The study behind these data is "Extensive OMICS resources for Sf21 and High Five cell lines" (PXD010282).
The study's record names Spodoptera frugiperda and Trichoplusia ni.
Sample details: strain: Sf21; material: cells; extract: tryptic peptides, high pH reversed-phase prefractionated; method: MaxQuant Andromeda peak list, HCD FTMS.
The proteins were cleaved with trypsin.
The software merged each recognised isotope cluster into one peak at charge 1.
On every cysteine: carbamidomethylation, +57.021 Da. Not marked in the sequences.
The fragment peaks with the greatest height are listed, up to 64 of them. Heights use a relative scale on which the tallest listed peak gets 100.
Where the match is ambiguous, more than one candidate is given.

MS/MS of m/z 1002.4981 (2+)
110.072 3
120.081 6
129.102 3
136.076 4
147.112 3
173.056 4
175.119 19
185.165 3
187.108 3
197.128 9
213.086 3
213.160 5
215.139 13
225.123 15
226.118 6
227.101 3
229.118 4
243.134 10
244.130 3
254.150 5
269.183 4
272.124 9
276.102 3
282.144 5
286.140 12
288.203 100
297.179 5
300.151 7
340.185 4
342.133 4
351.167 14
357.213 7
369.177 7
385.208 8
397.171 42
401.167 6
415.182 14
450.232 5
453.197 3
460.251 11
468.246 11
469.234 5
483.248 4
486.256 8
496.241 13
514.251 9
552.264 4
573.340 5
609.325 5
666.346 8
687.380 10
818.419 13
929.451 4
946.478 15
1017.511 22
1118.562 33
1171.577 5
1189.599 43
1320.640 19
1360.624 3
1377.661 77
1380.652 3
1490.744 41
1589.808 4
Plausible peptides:
  ELGDVLGMATAQMNIGDLR	0.99
Modifications: none; Elemental formula: C83H142N24O29S2; Calculated monoisotopic mass: 2002.9816 Da; Error: +0.0 ppm; Bond coverage: 15 of 18; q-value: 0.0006; Protein: G-protein-signaling modulator 2 (LOC118268803, A0A2H1WJV0); Protein's organism: Spodoptera frugiperda; Observed mass: 2002.982 Da
Marked peaks:
110.072 3 ?
120.081 6 ?
129.102 3 ?
136.076 4 ?
147.112 3 ?
173.056 4 internal GD
175.119 19 y1+
185.165 3 internal VL-CO
187.108 3 ?
197.128 9 ?
213.086 3 ?
213.160 5 internal VL
215.139 13 a2+
225.123 15 b2-H2O+
226.118 6 internal ATA-H2O
227.101 3 ?
229.118 4 internal DL
243.134 10 b2+
244.130 3 internal ATA
254.150 5 ?
269.183 4 ?
272.124 9 internal GDV
276.102 3 ?
282.144 5 b3-H2O+
286.140 12 internal LGD
288.203 100 y2+
297.179 5 ?
300.151 7 ?
340.185 4 ?
342.133 4 ?
351.167 14 ?
357.213 7 ?
369.177 7 ?
385.208 8 internal LGDV
397.171 42 b4-H2O+
401.167 6 ?
415.182 14 b4+
450.232 5 ?
453.197 3 ?
460.251 11 y4+
468.246 11 ?
469.234 5 ?
483.248 4 ?
486.256 8 a5+
496.241 13 b5-H2O+
514.251 9 b5+
552.264 4 ?
573.340 5 y5+
609.325 5 b6-H2O+
666.346 8 b7-H2O+
687.380 10 y6+
818.419 13 y7+
929.451 4 y8-NH3+
946.478 15 y8+
1017.511 22 y9+
1118.562 33 y10+
1171.577 5 ?
1189.599 43 y11+
1320.640 19 y12+
1360.624 3 y13-NH3+
1377.661 77 y13+
1380.652 3 ?
1490.744 41 y14+
1589.808 4 y15+